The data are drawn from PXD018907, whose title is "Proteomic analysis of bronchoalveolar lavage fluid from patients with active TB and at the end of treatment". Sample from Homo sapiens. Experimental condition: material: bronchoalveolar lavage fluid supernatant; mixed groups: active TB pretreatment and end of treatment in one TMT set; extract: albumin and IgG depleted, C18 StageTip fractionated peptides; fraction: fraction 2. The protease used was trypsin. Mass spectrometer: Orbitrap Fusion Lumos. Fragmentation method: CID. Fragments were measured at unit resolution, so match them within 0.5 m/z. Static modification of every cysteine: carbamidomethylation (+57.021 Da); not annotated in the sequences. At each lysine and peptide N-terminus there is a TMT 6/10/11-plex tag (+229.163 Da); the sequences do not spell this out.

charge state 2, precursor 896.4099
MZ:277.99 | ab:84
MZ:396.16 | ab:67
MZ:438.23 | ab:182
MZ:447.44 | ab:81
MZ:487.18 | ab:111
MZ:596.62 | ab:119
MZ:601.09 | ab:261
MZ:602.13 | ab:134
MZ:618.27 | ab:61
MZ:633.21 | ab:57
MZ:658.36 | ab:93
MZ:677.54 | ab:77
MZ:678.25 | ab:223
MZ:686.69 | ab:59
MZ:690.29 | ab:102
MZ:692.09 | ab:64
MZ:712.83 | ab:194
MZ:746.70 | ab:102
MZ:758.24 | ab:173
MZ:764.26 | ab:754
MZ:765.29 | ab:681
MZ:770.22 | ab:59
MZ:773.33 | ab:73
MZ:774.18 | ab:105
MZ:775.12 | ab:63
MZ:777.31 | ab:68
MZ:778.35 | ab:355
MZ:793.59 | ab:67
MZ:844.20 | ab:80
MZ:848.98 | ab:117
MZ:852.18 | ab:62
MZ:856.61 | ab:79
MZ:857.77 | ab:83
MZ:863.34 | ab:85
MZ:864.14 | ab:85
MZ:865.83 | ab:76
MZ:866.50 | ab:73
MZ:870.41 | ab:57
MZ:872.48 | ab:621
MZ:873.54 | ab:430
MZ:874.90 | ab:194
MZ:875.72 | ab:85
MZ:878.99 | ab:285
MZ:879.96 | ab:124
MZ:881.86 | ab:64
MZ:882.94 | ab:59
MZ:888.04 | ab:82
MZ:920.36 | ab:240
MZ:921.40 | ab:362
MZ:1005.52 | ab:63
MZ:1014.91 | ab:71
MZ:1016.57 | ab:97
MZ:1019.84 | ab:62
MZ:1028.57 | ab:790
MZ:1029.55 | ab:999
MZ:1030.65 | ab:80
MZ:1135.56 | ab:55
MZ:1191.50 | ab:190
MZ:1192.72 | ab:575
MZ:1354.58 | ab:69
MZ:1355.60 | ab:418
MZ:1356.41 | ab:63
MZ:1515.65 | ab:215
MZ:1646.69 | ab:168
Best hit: VEAEDVGVYYCMQ
Est. probability: 99%
PTMs: only the fixed ones | Chemical formula: C75[13C]4H119N16[15N]O26S2 | Matched intensity: 34% | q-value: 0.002 | Peptide ends: one end was not made by the enzyme | Order not fixed by the main ion series: V1-E4, M12-Q13
Fragment annotation: 277.99: y(2)+ | 438.23: y(3)+ | 601.09: y(4)+ | 602.13: y(4)+ M+1 | 658.36: b(4)+ | 764.26: y(5)+ | 773.33: b(5)+ | 863.34: y(6)+ | 872.48: b(6)+ | 873.54: b(6)+ M+1 | 920.36: y(7)+ | 1028.57: b(8)+ | 1191.50: b(9)+ | 1354.58: b(10)+